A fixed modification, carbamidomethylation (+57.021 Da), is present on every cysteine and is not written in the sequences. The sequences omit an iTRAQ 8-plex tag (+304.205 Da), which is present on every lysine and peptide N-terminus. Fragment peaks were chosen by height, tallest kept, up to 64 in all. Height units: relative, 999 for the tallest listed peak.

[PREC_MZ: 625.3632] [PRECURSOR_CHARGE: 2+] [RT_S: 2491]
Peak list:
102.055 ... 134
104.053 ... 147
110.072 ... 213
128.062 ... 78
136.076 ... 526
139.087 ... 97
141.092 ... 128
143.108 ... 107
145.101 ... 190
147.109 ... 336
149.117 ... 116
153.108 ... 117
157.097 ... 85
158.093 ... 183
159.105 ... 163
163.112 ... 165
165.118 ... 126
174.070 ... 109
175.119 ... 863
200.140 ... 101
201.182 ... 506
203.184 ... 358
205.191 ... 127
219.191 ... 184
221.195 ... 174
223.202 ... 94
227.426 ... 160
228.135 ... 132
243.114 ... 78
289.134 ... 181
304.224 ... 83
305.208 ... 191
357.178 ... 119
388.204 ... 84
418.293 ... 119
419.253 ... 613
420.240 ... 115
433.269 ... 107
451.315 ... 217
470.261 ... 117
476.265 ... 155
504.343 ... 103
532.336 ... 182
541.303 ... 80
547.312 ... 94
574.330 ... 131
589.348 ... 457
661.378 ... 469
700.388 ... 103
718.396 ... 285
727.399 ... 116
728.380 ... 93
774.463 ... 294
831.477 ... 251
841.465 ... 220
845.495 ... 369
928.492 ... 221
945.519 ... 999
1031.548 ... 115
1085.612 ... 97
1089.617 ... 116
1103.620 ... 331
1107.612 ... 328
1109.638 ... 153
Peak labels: 175.12 y1 +R; 476.27 y4 +AVM; 589.35 y5 +L; 718.40 y6 +E; 831.48 y7 +I; 419.25 b1 +N; 532.34 b2 +I; 661.38 b3 +E; 774.46 b4 +L; 845.50 b5 +A; 158.09 y1-17; 289.13 y2-17; 388.20 y3-17; 700.39 y6-18; 504.34 a2; 102.06 E immonium; 104.05 M immonium
Best match: NIELAVMR
Assignment confidence: 99%
Modifications: only the fixed ones
Molecular formula: C47[13C]7H96N15[15N]O15S
Monoisotopic mass: 1248.7167 Da
Mass error: -3.9 ppm
Intensity explained: 36%
Bonds covered: 6 of 7
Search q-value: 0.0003

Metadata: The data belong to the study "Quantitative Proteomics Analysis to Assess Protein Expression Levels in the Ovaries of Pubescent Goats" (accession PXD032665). Organism: Capra hircus. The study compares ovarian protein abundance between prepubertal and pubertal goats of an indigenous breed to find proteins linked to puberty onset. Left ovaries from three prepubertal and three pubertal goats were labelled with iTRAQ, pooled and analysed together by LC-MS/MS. Experimental condition: strain: Anhui white goat; material: ovary; itraq mix: prepubertal and pubertal ovaries. Enzymatic digestion was performed using trypsin. Measurements were performed with Q Exactive HF as the instrument.